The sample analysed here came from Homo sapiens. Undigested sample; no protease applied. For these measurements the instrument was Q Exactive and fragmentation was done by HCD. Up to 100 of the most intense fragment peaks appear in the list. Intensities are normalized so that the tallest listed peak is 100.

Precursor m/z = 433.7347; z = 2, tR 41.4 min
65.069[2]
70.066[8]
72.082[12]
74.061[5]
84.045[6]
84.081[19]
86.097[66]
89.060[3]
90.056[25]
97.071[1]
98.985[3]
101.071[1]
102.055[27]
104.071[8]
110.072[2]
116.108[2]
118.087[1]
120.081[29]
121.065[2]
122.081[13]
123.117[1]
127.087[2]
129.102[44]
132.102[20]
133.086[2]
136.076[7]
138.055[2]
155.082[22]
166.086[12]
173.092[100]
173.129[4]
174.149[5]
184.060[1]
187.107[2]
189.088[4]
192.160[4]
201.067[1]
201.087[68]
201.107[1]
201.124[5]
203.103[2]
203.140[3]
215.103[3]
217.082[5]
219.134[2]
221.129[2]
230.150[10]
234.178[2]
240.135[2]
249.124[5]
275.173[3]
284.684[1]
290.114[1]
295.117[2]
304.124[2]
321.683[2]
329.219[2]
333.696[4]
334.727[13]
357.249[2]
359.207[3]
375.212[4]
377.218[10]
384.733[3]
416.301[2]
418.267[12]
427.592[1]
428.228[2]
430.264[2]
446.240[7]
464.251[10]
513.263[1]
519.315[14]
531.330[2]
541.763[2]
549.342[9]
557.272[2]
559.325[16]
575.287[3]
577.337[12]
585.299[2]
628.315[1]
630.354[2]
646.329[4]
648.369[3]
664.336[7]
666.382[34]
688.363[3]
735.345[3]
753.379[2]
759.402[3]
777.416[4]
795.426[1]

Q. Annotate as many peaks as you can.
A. 90.056 is y1 | 203.140 is y2 | 418.267 is y4 | 519.315 is y5 | 666.382 is y6 | 333.696 is y6^2 | 795.426 is y7 | 201.087 is b2 | 664.336 is b6 | 777.416 is b7 | 201.124 is y4-NH3^2 | 648.369 is y6-H2O | 759.402 is b7-H2O | 173.092 is a2 | 221.129 is int FT-CO | 230.150 is int TK | 249.124 is int FT | 329.219 is int KSI | 359.207 is int FTK-H2O | 377.218 is int FTK | 430.264 is int TKSI | 464.251 is int FTKS | 74.061 is Imm-T | 84.045 is Imm-E-H2O | 84.081 is Imm-K-NH3 | 86.097 is Imm-L/I | 102.055 is Imm-E | 120.081 is Imm-F

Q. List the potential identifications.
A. AEFTKSIA (0.99)

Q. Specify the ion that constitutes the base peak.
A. At m/z 173.092 the ion is a2, which denotes the first 2 residues (AE), charge 1+, minus CO.